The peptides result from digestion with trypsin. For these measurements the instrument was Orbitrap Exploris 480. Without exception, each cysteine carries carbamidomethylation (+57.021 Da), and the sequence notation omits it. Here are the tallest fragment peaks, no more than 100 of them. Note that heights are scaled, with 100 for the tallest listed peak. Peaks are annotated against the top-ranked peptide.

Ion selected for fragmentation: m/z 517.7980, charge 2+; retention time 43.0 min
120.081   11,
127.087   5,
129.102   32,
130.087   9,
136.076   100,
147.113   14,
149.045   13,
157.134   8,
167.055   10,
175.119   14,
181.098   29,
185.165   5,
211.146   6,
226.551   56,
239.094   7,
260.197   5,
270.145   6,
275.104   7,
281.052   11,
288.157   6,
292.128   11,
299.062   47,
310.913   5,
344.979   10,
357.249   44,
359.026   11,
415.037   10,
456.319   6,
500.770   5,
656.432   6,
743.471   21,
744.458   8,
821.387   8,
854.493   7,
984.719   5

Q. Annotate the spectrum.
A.
- imm. Y, 136.08
- y_3, 357.25
- y_1-H2O, 129.10
- y_7, 743.47
- y_1, 147.11
- b_2, 292.13
- y_1-NH3, 130.09
- y_8-NH3, 854.49
- b_2-NH3, 275.10
- int(SSL-H2O), 270.15
- int(SSL), 288.16
- y_4, 456.32
- y_6, 656.43
- int(PL), 211.15
- y_2, 260.20

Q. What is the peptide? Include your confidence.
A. YQSSLVPLK
Estimated confidence: 99%

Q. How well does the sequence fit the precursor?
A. Error in ppm: +0.6 (calculated m/z 517.7977).